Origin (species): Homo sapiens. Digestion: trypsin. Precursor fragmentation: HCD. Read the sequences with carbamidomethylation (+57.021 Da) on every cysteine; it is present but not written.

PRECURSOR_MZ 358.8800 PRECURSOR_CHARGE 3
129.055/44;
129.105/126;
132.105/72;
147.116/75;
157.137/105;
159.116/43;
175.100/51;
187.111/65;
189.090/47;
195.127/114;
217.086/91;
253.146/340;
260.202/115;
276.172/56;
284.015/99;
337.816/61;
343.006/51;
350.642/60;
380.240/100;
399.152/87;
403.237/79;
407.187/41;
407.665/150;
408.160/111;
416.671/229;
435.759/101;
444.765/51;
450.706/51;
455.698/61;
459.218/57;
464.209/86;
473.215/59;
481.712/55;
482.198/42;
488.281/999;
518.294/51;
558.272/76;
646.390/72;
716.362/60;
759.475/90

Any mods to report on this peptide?
Nope.

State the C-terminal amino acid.
Lysine, K.

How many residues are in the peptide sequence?
Its length is 9 residues.

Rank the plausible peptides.
1) VSELTERLK (0.99)

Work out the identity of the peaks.
| m/z | ion |
|---|---|
| 129.11 | y1-H2O |
| 147.12 | y1 |
| 159.12 | a2 |
| 187.11 | b2 |
| 260.20 | y2 |
| 380.24 | y6++ |
| 435.76 | y7-H2O++ |
| 444.77 | y7++ |
| 488.28 | y8++ |
| 646.39 | y5 |
| 759.48 | y6 |

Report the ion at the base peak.
At m/z 488.281: y8++, corresponding to the last 8 residues (SELTERLK), charge 2+.

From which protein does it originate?
EMI domain-containing protein 1 (EMID1, Q96A84), residues 140 to 148.